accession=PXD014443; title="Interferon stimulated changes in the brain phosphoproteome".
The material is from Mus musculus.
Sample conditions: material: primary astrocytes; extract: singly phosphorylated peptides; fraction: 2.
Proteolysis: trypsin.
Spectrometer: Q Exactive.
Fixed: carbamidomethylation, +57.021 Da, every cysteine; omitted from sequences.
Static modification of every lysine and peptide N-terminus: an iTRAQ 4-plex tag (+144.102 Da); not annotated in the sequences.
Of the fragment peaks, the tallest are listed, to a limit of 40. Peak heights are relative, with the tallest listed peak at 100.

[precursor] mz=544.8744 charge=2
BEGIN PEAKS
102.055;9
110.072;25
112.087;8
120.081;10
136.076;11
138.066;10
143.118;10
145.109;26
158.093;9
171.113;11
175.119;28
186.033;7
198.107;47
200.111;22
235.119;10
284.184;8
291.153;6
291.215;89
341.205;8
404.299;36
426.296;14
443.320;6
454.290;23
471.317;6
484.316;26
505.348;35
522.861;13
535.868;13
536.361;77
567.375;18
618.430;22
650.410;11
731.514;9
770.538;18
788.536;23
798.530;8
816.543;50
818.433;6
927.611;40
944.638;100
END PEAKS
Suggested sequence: RGILTLK [99%]
Chemical formula: C44[13C]6H93N13[15N]2O11 | Monoisotopic mass: 1087.7321 Da | Error: +2.0 ppm | Explained intensity: 49% | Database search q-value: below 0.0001
Fragment ions: imm. R-NH3 (112.087), internal-GI-CO (143.118), whole tag (145.109), internal-GI (171.113), y1+ (291.215), b2-NH3+ (341.205), y2+ (404.299), a3+ (443.320), b3-NH3+ (454.290), b3+ (471.317), y3+ (505.348), precursor-H2O++ (535.868), precursor-NH3++ (536.361), b4-NH3+ (567.375), y4+ (618.430), y5+ (731.514), a6+ (770.538), y6+ (788.536), b6+ (798.530)